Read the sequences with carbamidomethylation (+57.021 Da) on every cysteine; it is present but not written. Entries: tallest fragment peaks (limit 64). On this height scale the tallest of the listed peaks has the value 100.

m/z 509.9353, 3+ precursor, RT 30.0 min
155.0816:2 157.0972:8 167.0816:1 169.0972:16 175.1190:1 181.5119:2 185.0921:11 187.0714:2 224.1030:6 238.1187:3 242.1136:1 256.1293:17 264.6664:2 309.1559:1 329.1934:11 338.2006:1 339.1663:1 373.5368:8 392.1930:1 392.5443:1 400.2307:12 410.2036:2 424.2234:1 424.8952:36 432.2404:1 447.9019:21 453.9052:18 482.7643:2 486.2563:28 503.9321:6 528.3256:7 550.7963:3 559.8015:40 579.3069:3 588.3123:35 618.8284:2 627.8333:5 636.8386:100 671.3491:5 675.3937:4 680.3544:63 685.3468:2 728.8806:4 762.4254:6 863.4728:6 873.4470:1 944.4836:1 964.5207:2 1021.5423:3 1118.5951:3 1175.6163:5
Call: APSPGPGTTSFKAPGR [secure]
PTMs: none; Calculated mass: 1526.7841 Da; Matched intensity: 92%; Cleavages seen: 14 of 15; Protein: Uncharacterized protein (CHLRE_14g631650v5, A0A2K3CYS3); Taxon: Chlamydomonas reinhardtii; Order not fixed by the main ion series: P14-G15
Ion assignments:
175.1190	y1
329.1934	y3
400.2307	y4
528.3256	y5
264.6664	y5(2+)
675.3937	y6
338.2006	y6(2+)
762.4254	y7
863.4728	y8
432.2404	y8(2+)
964.5207	y9
482.7643	y9(2+)
1021.5423	y10
1118.5951	y11
559.8015	y11(2+)
1175.6163	y12
588.3123	y12(2+)
636.8386	y13(2+)
424.8952	y13(3+)
680.3544	y14(2+)
453.9052	y14(3+)
728.8806	y15(2+)
486.2563	y15(3+)
169.0972	b2
256.1293	b3
410.2036	b5
550.7963	y11-18(2+)
579.3069	y12-18(2+)
627.8333	y13-18(2+)
671.3491	y14-18(2+)
238.1187	b3-18
392.1930	b5-18
503.9321	prec-18(3+)
155.0816	int PG
157.0972	int PS-28
167.0816	int PS-18
185.0921	int PS
224.1030	int SPG-18
242.1136	int SPG
309.1559	int PGPG
339.1663	int PSPG

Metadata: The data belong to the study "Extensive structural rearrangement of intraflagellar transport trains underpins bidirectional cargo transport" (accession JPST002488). The sample derives from Chlamydomonas reinhardtii. The sample: strain: CC-4422 (dhc1b-3, mt+); genotype: dhc1b-3 temperature-sensitive dynein-2 heavy chain mutant; material: cilia; treatment: 34 °C for 10 hours, in situ DSSO cross-linking; medium: Tris-acetate-phosphate (TAP); extract: DSSO cross-linked peptides, size exclusion chromatography fraction; fraction: SEC B12. The proteins were cleaved with trypsin. Instrument of acquisition: Orbitrap Eclipse.